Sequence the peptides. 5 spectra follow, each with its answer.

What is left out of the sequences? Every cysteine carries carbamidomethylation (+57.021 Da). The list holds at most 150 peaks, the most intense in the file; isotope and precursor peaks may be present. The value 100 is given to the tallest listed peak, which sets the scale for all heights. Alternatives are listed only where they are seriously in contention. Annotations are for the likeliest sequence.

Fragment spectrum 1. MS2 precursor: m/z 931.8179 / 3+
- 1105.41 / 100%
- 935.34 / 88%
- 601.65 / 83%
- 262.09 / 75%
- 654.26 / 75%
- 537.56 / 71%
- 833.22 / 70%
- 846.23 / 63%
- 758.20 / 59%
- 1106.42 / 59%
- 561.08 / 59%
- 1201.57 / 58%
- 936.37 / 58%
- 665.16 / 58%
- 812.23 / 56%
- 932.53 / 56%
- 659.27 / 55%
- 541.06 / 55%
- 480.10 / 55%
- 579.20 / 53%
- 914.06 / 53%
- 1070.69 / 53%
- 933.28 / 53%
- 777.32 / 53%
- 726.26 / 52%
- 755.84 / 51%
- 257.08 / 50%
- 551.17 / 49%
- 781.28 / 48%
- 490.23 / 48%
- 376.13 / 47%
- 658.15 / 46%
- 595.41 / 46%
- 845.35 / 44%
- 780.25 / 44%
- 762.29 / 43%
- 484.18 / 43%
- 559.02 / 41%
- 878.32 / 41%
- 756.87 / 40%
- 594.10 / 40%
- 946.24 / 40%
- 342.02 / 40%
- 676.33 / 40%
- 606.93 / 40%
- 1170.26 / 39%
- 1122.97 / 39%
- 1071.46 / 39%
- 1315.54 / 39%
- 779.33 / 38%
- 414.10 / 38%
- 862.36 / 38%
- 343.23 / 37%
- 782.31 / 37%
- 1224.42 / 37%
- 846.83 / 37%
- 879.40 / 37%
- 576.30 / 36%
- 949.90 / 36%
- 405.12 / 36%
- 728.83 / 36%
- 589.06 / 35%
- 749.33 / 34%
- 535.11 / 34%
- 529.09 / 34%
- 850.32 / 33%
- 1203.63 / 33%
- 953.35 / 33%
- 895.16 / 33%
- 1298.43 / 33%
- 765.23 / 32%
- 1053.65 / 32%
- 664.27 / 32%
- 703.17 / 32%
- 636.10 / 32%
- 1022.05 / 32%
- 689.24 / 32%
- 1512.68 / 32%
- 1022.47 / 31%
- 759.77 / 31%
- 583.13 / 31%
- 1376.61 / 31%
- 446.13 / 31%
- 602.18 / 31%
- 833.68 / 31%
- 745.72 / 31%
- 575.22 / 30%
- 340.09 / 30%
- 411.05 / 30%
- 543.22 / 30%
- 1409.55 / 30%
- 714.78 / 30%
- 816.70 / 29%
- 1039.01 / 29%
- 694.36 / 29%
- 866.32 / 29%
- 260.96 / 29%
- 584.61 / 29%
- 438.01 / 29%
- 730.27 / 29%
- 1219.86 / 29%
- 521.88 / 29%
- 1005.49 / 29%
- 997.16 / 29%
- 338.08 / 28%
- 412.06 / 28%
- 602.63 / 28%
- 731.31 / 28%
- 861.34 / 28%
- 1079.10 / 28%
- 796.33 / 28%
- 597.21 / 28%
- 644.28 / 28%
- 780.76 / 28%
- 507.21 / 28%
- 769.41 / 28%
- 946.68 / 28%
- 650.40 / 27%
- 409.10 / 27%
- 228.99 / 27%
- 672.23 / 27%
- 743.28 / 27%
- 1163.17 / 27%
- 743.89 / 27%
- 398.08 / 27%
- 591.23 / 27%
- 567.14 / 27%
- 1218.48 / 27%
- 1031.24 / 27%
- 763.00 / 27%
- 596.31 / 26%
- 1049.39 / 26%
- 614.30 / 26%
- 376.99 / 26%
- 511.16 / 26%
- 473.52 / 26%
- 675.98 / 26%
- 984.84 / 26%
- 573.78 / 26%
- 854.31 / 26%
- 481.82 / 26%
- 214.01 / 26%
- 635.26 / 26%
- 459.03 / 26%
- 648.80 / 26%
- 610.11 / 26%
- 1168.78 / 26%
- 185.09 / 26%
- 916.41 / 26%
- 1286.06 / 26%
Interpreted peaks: 262.09 (b2), 376.13 (b3), 459.03 (b4-H2O or y4-NH3), 610.11 (y12++), 676.33 (y6), 714.78 (b12++), 777.32 (y7), 796.33 (y15++), 833.22 (b7), 861.34 (y8-NH3), 878.32 (y8), 935.34 (y9), 936.37 (y9 iso1), 946.24 (b8), 1105.41 (y11), 1106.42 (y11 iso1), 1218.48 (y12), 1315.54 (b11)
Proposed peptides:
  M[Oxidation]NNTENLLQQLLM[Oxidation]IGIGTTSLVTEK (0.90)

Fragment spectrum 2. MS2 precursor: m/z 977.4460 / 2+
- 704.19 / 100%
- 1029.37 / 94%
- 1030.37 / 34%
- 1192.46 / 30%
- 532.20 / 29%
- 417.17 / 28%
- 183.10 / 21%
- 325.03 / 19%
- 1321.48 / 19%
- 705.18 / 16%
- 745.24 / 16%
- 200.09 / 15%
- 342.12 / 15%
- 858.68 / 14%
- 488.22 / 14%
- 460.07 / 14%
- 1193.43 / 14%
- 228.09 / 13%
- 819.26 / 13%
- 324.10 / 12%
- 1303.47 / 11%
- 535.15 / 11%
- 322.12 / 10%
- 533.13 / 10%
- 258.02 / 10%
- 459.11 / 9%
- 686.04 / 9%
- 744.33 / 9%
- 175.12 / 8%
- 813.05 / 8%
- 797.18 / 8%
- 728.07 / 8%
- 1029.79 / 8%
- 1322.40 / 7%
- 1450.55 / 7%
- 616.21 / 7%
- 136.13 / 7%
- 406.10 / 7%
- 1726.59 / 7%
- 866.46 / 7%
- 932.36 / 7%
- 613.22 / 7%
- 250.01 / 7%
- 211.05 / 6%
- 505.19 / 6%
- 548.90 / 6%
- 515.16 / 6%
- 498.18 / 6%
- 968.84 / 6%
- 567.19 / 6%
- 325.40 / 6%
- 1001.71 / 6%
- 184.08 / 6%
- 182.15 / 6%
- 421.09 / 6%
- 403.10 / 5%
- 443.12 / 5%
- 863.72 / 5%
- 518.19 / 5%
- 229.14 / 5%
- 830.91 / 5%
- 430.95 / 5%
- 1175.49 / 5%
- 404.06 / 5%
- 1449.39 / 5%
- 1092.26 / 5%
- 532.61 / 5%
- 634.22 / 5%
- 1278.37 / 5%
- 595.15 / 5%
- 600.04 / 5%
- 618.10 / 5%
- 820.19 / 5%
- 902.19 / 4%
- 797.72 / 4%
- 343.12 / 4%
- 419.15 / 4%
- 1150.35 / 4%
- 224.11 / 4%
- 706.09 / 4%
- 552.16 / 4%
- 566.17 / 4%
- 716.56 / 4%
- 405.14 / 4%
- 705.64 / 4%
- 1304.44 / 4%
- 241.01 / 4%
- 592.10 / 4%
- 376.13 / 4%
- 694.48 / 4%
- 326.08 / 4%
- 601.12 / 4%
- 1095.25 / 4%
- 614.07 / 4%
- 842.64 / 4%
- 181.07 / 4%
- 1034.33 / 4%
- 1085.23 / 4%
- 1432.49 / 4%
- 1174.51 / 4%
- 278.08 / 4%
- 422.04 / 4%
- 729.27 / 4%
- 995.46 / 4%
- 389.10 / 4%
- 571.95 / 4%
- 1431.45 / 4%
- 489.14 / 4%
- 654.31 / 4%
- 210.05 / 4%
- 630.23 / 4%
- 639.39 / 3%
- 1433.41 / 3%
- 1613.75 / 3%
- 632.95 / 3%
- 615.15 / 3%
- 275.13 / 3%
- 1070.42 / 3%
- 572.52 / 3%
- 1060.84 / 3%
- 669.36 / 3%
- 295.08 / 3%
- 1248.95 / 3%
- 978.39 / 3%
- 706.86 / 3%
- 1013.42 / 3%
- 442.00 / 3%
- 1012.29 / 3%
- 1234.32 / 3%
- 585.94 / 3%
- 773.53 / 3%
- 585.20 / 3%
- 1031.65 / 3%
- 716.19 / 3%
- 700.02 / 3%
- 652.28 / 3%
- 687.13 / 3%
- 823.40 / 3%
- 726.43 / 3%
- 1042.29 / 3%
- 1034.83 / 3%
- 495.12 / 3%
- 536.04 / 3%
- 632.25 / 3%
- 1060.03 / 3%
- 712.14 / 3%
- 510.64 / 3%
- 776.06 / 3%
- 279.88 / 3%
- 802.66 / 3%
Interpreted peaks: 175.12 (y1), 200.09 (a2), 210.05 (b2-H2O), 211.05 (b2-NH3), 228.09 (b2), 324.10 (b3-H2O), 325.03 (b3-NH3), 342.12 (b3), 417.17 (y3), 488.22 (b4-NH3), 489.14 (b4-NH3 iso1), 505.19 (b4), 532.20 (y4), 616.21 (b5-NH3), 630.23 (y5-NH3), 704.19 (y6), 705.18 (y6 iso1), 744.33 (b6-H2O), 745.24 (b6-NH3), 819.26 (y7), 820.19 (y7 iso1), 932.36 (y8), 1029.37 (y9), 1174.51 (y10-H2O), 1175.49 (y10-NH3), 1192.46 (y10), 1193.43 (y10 iso1), 1303.47 (y11-H2O), 1321.48 (y11), 1322.40 (y11 iso1), 1726.59 (y14)
Proposed peptides:
  QVNYQEYPIDGDDIER (0.99)

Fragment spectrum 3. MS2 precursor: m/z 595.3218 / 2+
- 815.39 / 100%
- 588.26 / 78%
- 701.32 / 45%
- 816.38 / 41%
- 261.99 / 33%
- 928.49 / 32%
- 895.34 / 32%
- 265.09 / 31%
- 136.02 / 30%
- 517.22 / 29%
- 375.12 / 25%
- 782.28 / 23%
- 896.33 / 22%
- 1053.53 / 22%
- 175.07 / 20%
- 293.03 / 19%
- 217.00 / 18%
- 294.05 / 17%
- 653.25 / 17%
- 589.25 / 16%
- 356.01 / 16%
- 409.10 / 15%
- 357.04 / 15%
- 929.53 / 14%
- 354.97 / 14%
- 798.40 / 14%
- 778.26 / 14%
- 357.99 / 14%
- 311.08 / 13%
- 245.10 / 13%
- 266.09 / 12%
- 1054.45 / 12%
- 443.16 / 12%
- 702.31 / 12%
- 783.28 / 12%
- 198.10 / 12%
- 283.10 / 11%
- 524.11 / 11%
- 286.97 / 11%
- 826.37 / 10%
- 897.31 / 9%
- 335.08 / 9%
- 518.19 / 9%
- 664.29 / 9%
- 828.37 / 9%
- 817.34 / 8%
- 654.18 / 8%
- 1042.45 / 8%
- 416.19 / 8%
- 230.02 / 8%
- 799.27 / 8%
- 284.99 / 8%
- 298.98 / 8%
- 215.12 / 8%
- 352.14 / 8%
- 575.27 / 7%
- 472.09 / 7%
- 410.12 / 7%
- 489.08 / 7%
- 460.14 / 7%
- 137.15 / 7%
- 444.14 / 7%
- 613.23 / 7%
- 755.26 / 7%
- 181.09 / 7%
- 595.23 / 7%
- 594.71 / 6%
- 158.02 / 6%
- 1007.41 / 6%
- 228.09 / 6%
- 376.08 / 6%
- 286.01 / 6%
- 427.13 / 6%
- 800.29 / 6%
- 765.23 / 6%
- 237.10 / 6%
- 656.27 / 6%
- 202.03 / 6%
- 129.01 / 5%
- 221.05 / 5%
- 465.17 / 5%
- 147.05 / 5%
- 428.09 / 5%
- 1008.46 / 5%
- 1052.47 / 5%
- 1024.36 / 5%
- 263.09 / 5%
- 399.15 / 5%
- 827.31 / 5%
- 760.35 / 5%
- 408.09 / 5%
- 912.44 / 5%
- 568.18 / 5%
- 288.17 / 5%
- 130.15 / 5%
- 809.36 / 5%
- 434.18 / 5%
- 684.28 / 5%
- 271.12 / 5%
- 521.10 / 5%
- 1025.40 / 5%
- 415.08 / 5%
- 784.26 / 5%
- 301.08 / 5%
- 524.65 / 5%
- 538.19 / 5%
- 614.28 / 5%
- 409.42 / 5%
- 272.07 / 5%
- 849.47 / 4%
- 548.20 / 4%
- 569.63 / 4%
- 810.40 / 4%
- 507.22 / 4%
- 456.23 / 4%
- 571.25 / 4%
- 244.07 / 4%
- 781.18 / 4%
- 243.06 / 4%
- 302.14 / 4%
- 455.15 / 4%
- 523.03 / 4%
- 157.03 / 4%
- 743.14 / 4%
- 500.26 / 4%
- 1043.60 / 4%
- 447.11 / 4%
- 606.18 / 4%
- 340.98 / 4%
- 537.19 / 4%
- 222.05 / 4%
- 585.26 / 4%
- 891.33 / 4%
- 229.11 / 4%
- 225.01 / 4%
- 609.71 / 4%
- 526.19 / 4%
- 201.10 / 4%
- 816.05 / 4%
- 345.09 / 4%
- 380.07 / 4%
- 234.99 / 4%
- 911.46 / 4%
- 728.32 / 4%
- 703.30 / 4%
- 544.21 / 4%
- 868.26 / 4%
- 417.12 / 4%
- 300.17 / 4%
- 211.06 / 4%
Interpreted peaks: 157.03 (y1-H2O), 158.02 (y1-NH3), 175.07 (y1), 244.07 (b2-H2O), 261.99 (b2), 271.12 (y2-NH3), 288.17 (y2), 375.12 (b3), 376.08 (b3 iso1), 416.19 (y3), 472.09 (b4-NH3), 489.08 (b4), 517.22 (y4), 518.19 (y4 iso1), 571.25 (y5-NH3), 588.26 (y5), 589.25 (y5 iso1), 656.27 (b6-NH3), 684.28 (y6-NH3), 701.32 (y6), 702.31 (y6 iso1), 798.40 (y7-NH3), 799.27 (y7-NH3 iso1), 815.39 (y7), 911.46 (y8-NH3), 928.49 (y8), 929.53 (y8 iso1), 1042.45 (y9), 1043.60 (y9 iso1)
Proposed peptides:
  M[Oxidation]NLNLATQLR (0.99)

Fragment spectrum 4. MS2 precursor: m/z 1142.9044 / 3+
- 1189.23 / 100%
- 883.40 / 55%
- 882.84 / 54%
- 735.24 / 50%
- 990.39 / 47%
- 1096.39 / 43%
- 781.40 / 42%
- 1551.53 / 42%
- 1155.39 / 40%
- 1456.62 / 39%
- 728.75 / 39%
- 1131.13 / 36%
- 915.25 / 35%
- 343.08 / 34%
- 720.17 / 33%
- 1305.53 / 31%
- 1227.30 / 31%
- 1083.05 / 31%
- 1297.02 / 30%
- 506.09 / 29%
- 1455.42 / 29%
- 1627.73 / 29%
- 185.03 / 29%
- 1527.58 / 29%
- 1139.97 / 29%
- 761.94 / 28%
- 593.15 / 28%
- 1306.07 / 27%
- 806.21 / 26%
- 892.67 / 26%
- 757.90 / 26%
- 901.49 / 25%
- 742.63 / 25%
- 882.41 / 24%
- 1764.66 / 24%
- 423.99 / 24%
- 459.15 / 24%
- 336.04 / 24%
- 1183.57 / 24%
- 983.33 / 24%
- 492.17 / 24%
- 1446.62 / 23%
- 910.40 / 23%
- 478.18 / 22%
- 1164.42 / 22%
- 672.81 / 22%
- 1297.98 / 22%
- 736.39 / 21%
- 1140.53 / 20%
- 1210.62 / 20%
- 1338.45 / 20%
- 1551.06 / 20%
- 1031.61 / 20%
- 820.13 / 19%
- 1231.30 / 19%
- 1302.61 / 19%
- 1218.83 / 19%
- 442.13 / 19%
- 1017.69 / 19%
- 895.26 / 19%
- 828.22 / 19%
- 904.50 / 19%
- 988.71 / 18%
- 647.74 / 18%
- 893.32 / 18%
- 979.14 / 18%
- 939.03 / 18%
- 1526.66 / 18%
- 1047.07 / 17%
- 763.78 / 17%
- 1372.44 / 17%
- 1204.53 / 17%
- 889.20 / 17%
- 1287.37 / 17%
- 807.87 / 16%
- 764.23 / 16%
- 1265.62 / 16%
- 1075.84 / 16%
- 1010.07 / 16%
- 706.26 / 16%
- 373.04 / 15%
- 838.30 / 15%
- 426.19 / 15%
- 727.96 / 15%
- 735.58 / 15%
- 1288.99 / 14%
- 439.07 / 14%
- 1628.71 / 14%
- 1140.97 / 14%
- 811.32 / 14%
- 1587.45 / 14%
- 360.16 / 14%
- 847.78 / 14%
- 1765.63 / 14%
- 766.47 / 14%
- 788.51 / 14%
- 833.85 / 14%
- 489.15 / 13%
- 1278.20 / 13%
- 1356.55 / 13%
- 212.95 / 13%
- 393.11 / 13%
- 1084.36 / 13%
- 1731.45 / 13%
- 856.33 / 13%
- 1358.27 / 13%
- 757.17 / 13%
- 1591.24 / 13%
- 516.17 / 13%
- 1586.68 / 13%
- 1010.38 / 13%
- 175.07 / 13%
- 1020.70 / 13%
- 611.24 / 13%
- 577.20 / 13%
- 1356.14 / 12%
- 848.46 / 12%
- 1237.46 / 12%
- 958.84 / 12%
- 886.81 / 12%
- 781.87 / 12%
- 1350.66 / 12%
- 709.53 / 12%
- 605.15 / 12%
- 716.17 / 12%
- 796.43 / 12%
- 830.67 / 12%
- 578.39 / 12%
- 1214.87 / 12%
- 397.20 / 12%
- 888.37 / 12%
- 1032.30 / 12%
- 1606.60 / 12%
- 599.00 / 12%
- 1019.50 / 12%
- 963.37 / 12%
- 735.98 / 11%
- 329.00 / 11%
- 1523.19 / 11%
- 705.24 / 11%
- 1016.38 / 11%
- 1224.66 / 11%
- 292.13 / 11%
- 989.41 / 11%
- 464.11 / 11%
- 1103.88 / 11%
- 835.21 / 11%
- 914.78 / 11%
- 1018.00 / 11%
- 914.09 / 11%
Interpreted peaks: 175.07 (y1), 185.03 (a2), 212.95 (b2), 343.08 (y3-NH3), 360.16 (y3), 459.15 (y4), 735.24 (y6), 883.40 (y16++), 990.39 (b29+++), 1019.50 (b10), 1096.39 (y21++), 1131.13 (y22-H2O++), 1139.97 (y22++), 1164.42 (y10), 1204.53 (y23++), 1224.66 (b25++), 1288.99 (b26++), 1305.53 (y25++), 1455.42 (y13), 1526.66 (y14), 1551.53 (y30++), 1627.73 (y15), 1628.71 (y15 iso1), 1764.66 (y16), 1765.63 (y16 iso1)
Proposed peptides:
  IVIGGDYVTTESGTGLVHTAPGHGQEDYIVGQR (0.99)

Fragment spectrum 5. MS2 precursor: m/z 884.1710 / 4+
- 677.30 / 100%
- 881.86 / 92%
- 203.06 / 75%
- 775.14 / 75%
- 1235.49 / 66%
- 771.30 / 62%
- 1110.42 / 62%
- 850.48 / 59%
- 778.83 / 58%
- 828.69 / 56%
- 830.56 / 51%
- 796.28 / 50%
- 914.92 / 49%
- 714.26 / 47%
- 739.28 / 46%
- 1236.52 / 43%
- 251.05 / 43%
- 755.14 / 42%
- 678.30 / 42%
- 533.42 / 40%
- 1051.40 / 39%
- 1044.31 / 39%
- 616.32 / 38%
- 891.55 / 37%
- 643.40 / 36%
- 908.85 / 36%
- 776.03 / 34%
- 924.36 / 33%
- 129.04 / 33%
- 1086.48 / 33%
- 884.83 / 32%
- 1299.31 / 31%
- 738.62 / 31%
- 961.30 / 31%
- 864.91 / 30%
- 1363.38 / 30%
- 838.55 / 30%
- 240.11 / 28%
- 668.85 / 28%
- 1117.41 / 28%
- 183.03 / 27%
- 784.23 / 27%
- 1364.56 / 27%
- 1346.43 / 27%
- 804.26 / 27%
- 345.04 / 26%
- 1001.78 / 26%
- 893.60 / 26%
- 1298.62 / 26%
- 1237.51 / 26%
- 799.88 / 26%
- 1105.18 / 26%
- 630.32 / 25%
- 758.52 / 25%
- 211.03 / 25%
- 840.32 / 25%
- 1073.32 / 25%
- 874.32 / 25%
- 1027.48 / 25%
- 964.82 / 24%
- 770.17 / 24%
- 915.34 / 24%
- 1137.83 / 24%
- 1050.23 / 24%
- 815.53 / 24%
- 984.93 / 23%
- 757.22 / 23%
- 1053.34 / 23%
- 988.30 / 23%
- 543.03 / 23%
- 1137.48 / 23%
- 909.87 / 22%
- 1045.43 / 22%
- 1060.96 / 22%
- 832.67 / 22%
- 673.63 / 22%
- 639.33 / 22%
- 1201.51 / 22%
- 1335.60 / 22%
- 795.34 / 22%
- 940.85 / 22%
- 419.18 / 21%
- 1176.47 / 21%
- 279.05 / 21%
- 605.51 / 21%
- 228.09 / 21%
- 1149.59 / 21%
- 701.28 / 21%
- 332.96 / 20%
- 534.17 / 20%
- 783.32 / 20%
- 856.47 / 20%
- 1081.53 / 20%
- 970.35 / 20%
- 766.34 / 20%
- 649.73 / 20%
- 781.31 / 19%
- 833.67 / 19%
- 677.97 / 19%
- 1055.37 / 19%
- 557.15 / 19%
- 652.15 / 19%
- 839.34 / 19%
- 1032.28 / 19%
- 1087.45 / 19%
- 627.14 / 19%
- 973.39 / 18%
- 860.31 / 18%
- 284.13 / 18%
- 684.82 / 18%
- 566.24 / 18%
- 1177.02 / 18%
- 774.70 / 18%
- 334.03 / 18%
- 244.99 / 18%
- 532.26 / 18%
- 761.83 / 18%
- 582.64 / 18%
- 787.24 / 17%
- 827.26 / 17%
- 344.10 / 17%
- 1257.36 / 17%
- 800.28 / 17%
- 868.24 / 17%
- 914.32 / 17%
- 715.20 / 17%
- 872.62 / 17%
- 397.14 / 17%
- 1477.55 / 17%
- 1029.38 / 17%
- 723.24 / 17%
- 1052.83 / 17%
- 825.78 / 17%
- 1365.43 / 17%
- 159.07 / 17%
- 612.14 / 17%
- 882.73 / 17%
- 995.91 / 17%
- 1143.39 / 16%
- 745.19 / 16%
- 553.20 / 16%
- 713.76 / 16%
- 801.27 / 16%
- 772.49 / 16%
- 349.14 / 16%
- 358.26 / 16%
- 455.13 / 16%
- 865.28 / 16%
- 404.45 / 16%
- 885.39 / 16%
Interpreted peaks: 251.05 (a2), 279.05 (b2), 627.14 (b5), 677.30 (y5), 714.26 (b6), 715.20 (b6 iso1), 961.30 (y16++), 1029.38 (b18++), 1050.23 (y8 or b9-H2O), 1086.48 (b19++), 1235.49 (y10), 1236.52 (y10 iso1), 1477.55 (b26++)
Proposed peptides:
  FMQGYSPQEDKTSIFNALIQGQEEDPNKYR (0.90)

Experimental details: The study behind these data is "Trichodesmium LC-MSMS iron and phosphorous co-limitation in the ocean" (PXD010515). Organism(s): Trichodesmium erythraeum IMS101. Sample conditions: strain: IMS101. Proteins were cut into peptides with trypsin. MS used: Orbitrap Fusion. Fragment tolerance: 0.5 m/z.